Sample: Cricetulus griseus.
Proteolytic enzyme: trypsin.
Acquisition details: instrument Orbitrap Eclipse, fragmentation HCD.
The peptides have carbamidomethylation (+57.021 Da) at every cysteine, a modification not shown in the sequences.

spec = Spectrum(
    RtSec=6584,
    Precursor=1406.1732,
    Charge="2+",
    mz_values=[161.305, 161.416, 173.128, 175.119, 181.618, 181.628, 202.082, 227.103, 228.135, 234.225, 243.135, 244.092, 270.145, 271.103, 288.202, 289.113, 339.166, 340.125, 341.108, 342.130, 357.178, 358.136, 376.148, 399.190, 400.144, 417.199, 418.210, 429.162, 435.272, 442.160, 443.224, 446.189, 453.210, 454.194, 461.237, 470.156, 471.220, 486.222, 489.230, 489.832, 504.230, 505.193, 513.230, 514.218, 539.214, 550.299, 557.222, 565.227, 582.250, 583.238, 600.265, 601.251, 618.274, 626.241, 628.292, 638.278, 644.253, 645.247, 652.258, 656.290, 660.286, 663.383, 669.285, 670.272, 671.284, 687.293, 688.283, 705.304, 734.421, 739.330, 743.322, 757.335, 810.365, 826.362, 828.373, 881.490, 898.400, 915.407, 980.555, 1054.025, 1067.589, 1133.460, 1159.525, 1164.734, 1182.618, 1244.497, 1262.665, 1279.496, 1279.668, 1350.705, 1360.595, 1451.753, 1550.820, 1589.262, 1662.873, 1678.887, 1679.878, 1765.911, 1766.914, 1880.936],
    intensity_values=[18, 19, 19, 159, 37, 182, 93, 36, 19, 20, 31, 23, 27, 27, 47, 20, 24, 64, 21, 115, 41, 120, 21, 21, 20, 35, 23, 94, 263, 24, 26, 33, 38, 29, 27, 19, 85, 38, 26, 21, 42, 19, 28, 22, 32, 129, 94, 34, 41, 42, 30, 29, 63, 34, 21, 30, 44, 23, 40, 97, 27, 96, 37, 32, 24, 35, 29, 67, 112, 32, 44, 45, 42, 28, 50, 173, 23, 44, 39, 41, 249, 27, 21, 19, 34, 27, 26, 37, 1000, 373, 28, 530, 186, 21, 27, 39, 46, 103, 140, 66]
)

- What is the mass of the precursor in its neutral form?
  Neutral mass: 2810.332 Da; formula: (m/z − 1.00728) × 2.

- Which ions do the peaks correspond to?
  y1 (175.12) | b2 (202.08) | internal-PE (227.10) | internal-QV (228.14) | internal-LE (243.14) | internal-TAP (270.15) | b3-H2O (271.10) | y2 (288.20) | b3 (289.11) | internal-PED (342.13) | b4-H2O (358.14) | b4 (376.15) | internal-PDSV (399.19) | internal-SSLE (417.20) | internal-SPED (429.16) | y3 (435.27) | a5 (461.24) | b5-H2O (471.22) | b5 (489.23) | y4 (550.30) | internal-PEDSQ (557.22) | b6-H2O (600.27) | b6-NH3 (601.25) | b6 (618.27) | internal-PEDSQV (656.29) | y5 (663.38) | b7-H2O (687.29) | b7-NH3 (688.28) | b7 (705.30) | y6 (734.42) | y7 (881.49) | y8 (980.56) | y19++ (1054.03) | y9 (1067.59) | b11 (1133.46) | y10 (1182.62) | b12-NH3 (1244.50) | y11 (1279.67) | y12 (1350.71) | b13 (1360.60) | y13 (1451.75) | y14 (1550.82) | y15 (1678.89) | y15 isotope (1679.88) | y16 (1765.91) | y16 isotope (1766.91) | y17 (1880.94)

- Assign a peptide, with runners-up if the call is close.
  NSSSLESPEDSQVTAPDSVFALDFLR, 99%

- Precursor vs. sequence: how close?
  By calculation the m/z is 1406.1696, which means an error of +2.6 ppm.